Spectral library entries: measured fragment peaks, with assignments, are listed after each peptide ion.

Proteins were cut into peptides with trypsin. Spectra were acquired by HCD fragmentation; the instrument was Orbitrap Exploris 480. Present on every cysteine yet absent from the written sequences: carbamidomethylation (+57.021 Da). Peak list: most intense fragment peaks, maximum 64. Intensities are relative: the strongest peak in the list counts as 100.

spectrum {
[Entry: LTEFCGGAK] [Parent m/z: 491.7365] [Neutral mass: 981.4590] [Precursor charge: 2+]
mz	height	ion
120.080	7	imm(F)
125.106	7
129.101	17	y1-18
130.085	6	y1-17
133.041	5	imm(C(cam))
136.074	9
142.121	24
147.112	13	y1
152.106	12
157.132	3
158.091	4
169.060	5
169.132	9
175.117	10
186.085	20	int GGA
186.121	5
187.142	93	a2
197.127	22	b2-18
199.178	6
200.098	3
203.100	9	int TE-28
213.086	8	int TE-18
214.117	7
215.137	43	b2
218.147	3	y2
231.096	9	int TE
249.158	3
272.169	5
275.079	4	int CGG
275.170	7	y3
278.150	10
299.170	3
326.168	8	b3-18
327.680	6
332.189	22	y4
371.239	5
419.135	4
431.178	3
434.222	3
435.187	4	y8^2+
442.271	3
474.227	5
482.724	5	parent-18^2+
533.179	3
572.279	11
639.287	52	y6
656.295	26
671.342	9
685.358	15
699.302	4
709.319	4
750.313	18	y7-18
751.331	6
755.303	3
757.375	3
767.376	4
768.326	100	y7
769.356	49
798.436	9
851.372	7	y8-18
869.373	75	y8
879.362	15
880.351	5
881.443	3
}
Match confidence: 99%

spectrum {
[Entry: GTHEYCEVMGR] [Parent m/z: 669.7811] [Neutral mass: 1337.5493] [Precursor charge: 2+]
mz	height	ion
173.432	6
175.117	12	y1
199.472	6
226.979	5
232.140	7	y2
234.097	18
239.113	11	int TH
252.107	14
260.113	12
267.107	25	int HE
278.123	19	b3-18
296.132	40	b3
346.239	6
363.179	15	y3
397.180	7	a4
425.179	31	b4
462.250	10	y4
590.742	81	y9^2+
630.245	37
638.312	31
641.266	10	y10^2+
660.768	12	parent-18^2+
661.289	12
663.928	7
751.313	47	y6
914.383	100	y7
1025.401	14	y8-18
1043.422	100	y8
}
Match confidence: 99%

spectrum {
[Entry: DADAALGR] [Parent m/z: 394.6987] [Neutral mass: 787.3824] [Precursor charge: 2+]
mz	height	ion
141.064	11
142.048	1
142.121	5
143.080	2	int AA
145.096	1
152.105	1
157.132	4	int AL-28
158.091	4	y1-17
159.075	100	a2
169.060	2	b2-18
169.132	2
175.117	13	y1
185.126	2	int AL
187.070	49	b2
187.142	8
197.131	1
198.085	1
201.121	4
213.084	2
215.112	5	y2-17
215.137	4
216.095	1
229.118	3
230.112	4
232.138	11	y2
246.154	3
258.106	8	int ADA
262.149	4
267.061	1
278.662	1
284.086	3	b3-18
286.101	2
302.095	24	b3
328.193	5	y3-17
329.187	2
345.221	24	y3
355.124	1	b4-18
359.237	3
371.187	1	int DAAL
373.132	4	b4
380.152	1
399.232	2	y4-17
416.258	43	y4
444.167	1	b5
448.211	2
460.283	6
470.271	1	y5-17
487.294	49	y5
556.312	2
557.301	2
561.290	5
574.325	19
584.314	4	y6-18
585.301	3
589.325	2
602.320	82	y6
604.336	3
657.367	2
658.348	2
675.371	13
683.337	5
685.358	2
686.343	1
690.340	3
}
Match confidence: 99%

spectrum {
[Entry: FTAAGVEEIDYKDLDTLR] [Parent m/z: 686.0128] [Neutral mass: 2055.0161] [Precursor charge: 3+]
mz	height	ion
120.080	100	imm(F)
129.101	23	int GV-28
136.075	7	imm(Y)
143.081	5	int AA
145.097	7	int TA-28
157.096	8	int GV
159.091	4
173.091	9	int TA
175.118	10	y1
176.106	48
186.091	6
200.101	7	int AAG
203.117	3
215.138	5	int TL
221.127	59	a2
228.133	4	int AGV
229.117	5	int VE
231.111	47	b2-18
244.129	3	y4-17^2+
249.122	31	b2
259.091	7	int EE
271.175	10	y2-17
286.138	5	int GVE
299.171	6	int AAGV
302.148	32	b3-18
320.159	7	b3
357.176	4	int AGVE
358.162	4
382.207	3
389.248	19	y3
391.196	3	b4
415.176	8
486.218	4
504.274	5	y4
512.270	5	y8^2+
529.265	3
557.258	4
569.788	5	y9^2+
573.649	3
605.665	8
617.357	15	y5
626.330	8	y10^2+
690.848	12	y11^2+
732.385	25	y6
746.367	9	y12-18^2+
755.372	23	y12^2+
804.899	9	y13^2+
805.400	10	y13^2+ M+1
824.417	4	y14-18^2+
833.416	40	y14^2+
859.461	4
859.960	5
860.474	19	y7
868.933	38	y15^2+
895.447	3	y16-18^2+
904.452	42	y16^2+
907.998	5
954.964	11
1023.539	25	y8
1121.545	4	y9-17
1138.564	42	y9
1251.648	18	y10
1380.693	15	y11
1509.732	14	y12
}
Match confidence: 99%